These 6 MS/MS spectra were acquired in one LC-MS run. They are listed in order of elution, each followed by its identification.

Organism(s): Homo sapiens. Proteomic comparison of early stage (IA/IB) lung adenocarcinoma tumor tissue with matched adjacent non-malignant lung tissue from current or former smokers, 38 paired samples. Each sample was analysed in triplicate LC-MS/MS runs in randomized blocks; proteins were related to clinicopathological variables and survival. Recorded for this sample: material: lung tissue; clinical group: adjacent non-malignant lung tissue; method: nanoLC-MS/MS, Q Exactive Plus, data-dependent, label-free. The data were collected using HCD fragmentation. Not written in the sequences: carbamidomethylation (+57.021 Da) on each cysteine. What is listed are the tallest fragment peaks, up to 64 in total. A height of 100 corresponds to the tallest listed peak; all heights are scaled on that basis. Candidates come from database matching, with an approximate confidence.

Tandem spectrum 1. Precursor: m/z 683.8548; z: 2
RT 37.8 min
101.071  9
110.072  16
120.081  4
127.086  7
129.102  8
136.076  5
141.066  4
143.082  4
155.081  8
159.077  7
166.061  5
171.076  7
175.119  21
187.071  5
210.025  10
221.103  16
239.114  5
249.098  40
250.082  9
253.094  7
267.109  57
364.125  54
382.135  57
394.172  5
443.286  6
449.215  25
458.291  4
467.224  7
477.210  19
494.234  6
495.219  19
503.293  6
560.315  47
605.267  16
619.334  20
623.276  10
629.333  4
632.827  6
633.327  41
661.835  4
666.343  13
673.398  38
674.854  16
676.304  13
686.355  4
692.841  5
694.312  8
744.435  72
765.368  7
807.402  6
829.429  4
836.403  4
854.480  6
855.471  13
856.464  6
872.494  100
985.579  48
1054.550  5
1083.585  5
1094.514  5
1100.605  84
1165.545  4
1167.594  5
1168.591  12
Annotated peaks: 175.12 = y1, 503.29 = y4, 560.32 = y5, 673.40 = y6, 744.44 = y7, 872.49 = y8, 985.58 = y9, 1100.61 = y10, 619.33 = y11 2+, 267.11 = b2, 382.14 = b3, 495.22 = b4, 623.28 = b5, 694.31 = b6, 807.40 = b7, 854.48 = y8-H2O, 855.47 = y8-NH3, 1083.59 = y10-NH3, 249.10 = b2-H2O, 364.13 = b3-H2O, 477.21 = b4-H2O, 605.27 = b5-H2O, 676.30 = b6-H2O, 239.11 = a2, 467.22 = a4, 674.85 = prec-H2O 2+, 141.07 = GT-H2O internal, 159.08 = GT internal, 253.09 = HD internal, 494.23 = HDIQ internal, 101.07 = Q immonium, 110.07 = H immonium
Proposed sequence: EHDIQALGTQVR
Estimated confidence: 0.99
Modified residues: none

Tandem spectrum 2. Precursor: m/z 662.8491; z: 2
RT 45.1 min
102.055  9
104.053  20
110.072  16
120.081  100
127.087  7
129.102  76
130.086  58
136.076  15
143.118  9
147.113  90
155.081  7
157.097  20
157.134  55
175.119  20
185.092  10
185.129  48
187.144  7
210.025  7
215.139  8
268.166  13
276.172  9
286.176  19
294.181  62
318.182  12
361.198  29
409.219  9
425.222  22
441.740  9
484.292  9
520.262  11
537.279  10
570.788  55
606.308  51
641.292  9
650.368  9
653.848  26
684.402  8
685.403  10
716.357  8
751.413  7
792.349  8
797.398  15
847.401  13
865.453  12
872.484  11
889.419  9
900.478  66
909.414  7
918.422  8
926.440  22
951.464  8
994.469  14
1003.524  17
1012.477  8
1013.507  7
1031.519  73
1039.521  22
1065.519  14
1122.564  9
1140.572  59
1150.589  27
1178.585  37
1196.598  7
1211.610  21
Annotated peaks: 147.11 = y1, 294.18 = y2, 425.22 = y3, 641.29 = y5, 797.40 = y6, 926.44 = y7, 1039.52 = y8, 520.26 = y8 2+, 1140.57 = y9, 570.79 = y9 2+, 1211.61 = y10, 606.31 = y10 2+, 185.13 = b2, 286.18 = b3, 684.40 = b6, 900.48 = b8, 1031.52 = b9, 1178.59 = b10, 129.10 = y1-H2O, 130.09 = y1-NH3, 276.17 = y2-H2O, 909.41 = y7-NH3, 1122.56 = y9-H2O, 268.17 = b3-H2O, 441.74 = b8-H2O 2+, 1013.51 = b9-H2O, 157.13 = a2, 872.48 = a8, 1003.52 = a9, 1150.59 = a10, 653.85 = prec-H2O 2+, 187.14 = TI-CO internal, 215.14 = TI internal, 102.06 = E immonium, 104.05 = M immonium, 120.08 = F immonium
Proposed sequence: LATIERSEMFK
Estimated confidence: 0.99
Modified residues: none

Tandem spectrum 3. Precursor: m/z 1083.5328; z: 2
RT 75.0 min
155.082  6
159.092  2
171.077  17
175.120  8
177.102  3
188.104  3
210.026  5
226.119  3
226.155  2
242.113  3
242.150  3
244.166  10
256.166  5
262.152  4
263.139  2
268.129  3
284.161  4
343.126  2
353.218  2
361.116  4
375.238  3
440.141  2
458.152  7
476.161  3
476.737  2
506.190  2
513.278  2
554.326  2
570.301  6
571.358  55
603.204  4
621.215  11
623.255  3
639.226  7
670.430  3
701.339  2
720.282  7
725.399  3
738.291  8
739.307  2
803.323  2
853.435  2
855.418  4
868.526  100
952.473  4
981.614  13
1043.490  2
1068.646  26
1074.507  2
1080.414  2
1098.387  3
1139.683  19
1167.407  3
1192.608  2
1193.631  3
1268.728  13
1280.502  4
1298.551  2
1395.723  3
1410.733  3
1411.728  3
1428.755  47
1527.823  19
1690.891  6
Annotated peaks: 175.12 = y1, 262.15 = y2, 375.24 = y3, 571.36 = y5, 670.43 = y6, 868.53 = y8, 981.61 = y9, 1068.65 = y10, 1139.68 = y11, 1268.73 = y12, 1428.76 = y13, 1527.82 = y14, 1690.89 = y15, 476.16 = b5, 639.23 = b6, 738.29 = b7, 554.33 = y5-NH3, 1411.73 = y13-NH3, 458.15 = b5-H2O, 621.22 = b6-H2O, 720.28 = b7-H2O, 263.14 = YV internal, 361.12 = CEA internal
Proposed sequence: DSN(deam)GTYVCEASLPTVPVLSR
Estimated confidence: 0.90
Modified residues: deamidation on N3

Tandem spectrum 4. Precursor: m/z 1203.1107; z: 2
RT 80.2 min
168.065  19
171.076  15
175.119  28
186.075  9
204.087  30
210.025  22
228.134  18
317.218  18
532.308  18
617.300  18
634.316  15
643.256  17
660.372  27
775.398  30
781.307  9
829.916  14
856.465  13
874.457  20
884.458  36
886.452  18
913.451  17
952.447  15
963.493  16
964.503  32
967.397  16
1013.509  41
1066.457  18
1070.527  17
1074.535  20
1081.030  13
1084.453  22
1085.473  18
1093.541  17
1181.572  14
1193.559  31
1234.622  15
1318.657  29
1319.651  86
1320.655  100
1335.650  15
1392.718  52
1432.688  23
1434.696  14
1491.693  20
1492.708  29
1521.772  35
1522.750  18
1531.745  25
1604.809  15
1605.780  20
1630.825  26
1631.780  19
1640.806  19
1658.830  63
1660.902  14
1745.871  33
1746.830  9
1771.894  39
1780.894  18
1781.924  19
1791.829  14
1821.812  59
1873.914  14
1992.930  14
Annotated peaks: 317.22 = y3, 532.31 = y5, 660.37 = y6, 775.40 = y7, 874.46 = y8, 1234.62 = y11, 1392.72 = y13, 1521.77 = y14, 1658.83 = y15, 829.92 = y15 2+, 1771.89 = y16, 886.45 = y16 2+, 1074.54 = y19 2+, 634.32 = b6, 884.46 = b8, 1013.51 = b9, 1070.53 = b10, 1432.69 = b13, 1531.75 = b14, 1630.83 = b15, 1745.87 = b16, 1873.91 = b17, 856.47 = y8-H2O, 1318.66 = y12-NH3, 1640.81 = y15-H2O, 617.30 = b6-NH3
Proposed sequence: GSLYNVLHEGTNFVVDQSQAVK
Estimated confidence: 0.99
Modified residues: none

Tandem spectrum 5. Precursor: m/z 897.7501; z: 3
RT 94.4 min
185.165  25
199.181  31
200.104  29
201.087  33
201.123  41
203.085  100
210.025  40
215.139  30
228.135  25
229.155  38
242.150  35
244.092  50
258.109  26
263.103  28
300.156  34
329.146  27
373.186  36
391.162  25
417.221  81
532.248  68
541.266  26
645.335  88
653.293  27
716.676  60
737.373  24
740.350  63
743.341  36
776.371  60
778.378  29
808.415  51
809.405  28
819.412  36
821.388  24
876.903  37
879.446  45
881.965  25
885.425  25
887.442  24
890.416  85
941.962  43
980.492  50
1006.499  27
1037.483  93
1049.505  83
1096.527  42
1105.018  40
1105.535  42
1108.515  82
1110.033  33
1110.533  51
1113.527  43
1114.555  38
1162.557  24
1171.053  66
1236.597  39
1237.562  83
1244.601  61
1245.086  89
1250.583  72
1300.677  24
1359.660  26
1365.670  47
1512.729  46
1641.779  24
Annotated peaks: 417.22 = y3, 532.25 = y4, 645.34 = y5, 776.37 = y6, 890.42 = y7, 1037.48 = y8, 1108.52 = y9, 1237.56 = y10, 1365.67 = y11, 1512.73 = y12, 1641.78 = y13, 821.39 = y13 2+, 885.43 = y14 2+, 941.96 = y15 2+, 1049.51 = y17 2+, 1113.53 = y18 2+, 1171.05 = y19 2+, 203.09 = b2, 876.90 = y14-NH3 2+, 1105.02 = y18-NH3 2+, 201.09 = EA internal, 242.15 = QI internal, 244.09 = DQ internal, 258.11 = QE internal, 263.10 = FD internal, 391.16 = FDQ internal
Proposed sequence: AMFDQSQIQEFKEAFNMIDQNR isolated at M+1
Estimated confidence: 0.90
Modified residues: none

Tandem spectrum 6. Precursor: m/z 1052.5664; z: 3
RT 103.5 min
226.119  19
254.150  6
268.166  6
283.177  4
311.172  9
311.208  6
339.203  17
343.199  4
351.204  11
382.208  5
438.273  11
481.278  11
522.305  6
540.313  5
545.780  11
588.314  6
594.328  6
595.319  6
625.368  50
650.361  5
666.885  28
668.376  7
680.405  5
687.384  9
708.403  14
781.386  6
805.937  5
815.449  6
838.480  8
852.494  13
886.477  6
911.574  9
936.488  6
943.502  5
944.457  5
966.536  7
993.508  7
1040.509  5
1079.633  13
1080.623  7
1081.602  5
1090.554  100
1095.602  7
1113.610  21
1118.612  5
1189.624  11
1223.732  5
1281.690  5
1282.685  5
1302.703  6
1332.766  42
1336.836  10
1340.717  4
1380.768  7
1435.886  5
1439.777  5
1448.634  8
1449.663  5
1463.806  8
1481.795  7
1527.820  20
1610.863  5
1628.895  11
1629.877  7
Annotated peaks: 594.33 = y6, 936.49 = y10, 993.51 = y11, 1090.55 = y12, 545.78 = y12 2+, 1189.62 = y13, 595.32 = y13 2+, 1302.70 = y14, 687.38 = y15 2+, 1527.82 = y17, 1095.60 = y23 2+, 540.31 = b7, 668.38 = b9, 838.48 = b11, 966.54 = b13, 1113.61 = b14, 1281.69 = b16, 1380.77 = b17, 1481.80 = b18, 1628.90 = b19, 522.31 = b7-H2O, 650.36 = b9-H2O, 1463.81 = b18-H2O, 1610.86 = b19-H2O, 226.12 = PGA internal, 254.15 = VPG internal, 268.17 = PAV internal, 311.17 = VPGG internal, 339.20 = PGAL internal, 382.21 = PGGVA internal, 438.27 = PGALV internal, 1282.69 = b16 M+1
Proposed sequence: GLAGAGLGAGLGAFPAVTFPGALVPGGVADAAAAYK
Estimated confidence: 0.90
Modified residues: none